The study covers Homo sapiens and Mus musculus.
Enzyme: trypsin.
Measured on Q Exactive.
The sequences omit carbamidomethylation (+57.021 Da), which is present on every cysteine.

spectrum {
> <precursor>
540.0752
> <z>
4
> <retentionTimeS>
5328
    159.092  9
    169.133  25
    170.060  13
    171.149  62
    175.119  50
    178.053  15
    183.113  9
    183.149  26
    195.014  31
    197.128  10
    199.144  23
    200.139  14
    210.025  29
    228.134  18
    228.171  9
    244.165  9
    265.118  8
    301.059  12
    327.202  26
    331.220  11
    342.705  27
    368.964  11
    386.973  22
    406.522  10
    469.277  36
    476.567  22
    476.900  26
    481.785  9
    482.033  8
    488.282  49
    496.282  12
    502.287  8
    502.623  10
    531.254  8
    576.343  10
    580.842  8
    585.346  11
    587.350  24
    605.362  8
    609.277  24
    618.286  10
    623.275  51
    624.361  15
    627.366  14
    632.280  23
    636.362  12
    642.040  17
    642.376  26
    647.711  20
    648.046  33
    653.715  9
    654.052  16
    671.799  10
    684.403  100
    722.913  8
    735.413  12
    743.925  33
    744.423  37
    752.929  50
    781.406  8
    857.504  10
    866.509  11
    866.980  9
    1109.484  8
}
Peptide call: VVQVVKPHTPLIRFPDRR (90%)
Chemical formula: C99H165N31O23 | Calculated monoisotopic mass: 2156.2695 Da | Error: +1.0 ppm | Share of listed intensity explained: 29% | Protein: Alpha-ketoglutarate dehydrogenase component 4 (KGD4, P82909) | Protein positions: 12-29 | Residues the ladder does not order: V5-K6, P7-T9, P10-D16
Assigned peaks: a2 at 171.149, y1 at 175.119, b2 at 199.144, b3 at 327.202, y2 at 331.220, y12 3+ at 502.287, y12 3+ iso1 at 502.623, y9-H2O 2+ at 576.343, y9 2+ at 585.346, y16 3+ at 653.715, y16 3+ iso1 at 654.052, y12-H2O 2+ at 743.925, y12-H2O 2+ iso1 at 744.423, y12 2+ at 752.929, y14-H2O 2+ at 857.504, y14 2+ at 866.509